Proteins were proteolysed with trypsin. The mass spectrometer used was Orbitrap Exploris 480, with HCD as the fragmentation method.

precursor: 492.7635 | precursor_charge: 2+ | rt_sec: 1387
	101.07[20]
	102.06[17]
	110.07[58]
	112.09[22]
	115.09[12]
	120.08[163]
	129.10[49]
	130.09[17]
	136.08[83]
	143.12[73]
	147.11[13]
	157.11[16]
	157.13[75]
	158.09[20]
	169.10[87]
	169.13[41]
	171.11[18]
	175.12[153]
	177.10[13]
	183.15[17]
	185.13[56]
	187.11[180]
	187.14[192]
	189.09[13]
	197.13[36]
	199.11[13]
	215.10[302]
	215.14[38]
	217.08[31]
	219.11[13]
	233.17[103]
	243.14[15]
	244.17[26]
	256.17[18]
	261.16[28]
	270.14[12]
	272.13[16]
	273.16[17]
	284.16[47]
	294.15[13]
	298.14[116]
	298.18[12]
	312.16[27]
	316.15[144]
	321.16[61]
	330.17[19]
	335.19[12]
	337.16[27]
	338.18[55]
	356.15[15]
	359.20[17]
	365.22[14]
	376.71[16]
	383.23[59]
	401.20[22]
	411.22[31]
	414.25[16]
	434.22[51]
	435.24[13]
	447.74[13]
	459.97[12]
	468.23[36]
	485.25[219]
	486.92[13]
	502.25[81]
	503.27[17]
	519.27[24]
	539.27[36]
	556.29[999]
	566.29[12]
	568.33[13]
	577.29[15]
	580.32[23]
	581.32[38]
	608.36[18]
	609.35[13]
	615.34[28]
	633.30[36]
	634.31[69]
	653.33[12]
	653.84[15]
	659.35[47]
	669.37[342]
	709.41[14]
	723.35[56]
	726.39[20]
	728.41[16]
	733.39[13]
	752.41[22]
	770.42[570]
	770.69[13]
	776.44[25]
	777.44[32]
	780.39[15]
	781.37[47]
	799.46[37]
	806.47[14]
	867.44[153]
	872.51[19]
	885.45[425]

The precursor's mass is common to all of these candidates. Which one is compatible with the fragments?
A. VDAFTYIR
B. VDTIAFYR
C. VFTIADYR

B, sequence VDTIAFYR. Totals of matched b and y ions: 4 for A, 10 for B and 3 for C.

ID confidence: almost certain
Fragment ions:
y1: 175.12
y2: 338.18
y3: 485.25
y4: 556.29
y5: 669.37
y5++: 335.19
y6: 770.42
y7: 885.45
b2: 215.10
b3: 316.15
y1-H2O: 157.11
y1-NH3: 158.09
y2-NH3: 321.16
y3-NH3: 468.23
y4-NH3: 539.27
y6-H2O: 752.41
y6-H2O++: 376.71
y7-H2O: 867.44
y7-H2O++: 434.22
b3-H2O: 298.14
b4-H2O: 411.22
a2: 187.11
int IA-CO: 157.13
int IA: 185.13
int TI-CO: 187.14
int DT-CO: 189.09
int TI-H2O: 197.13
int TI: 215.14
int DT: 217.08
int AF: 219.11
int DTI-H2O: 312.16
int DTI: 330.17
int DTIA: 401.20
imm. R-NH3: 112.09
imm. F: 120.08
imm. Y: 136.08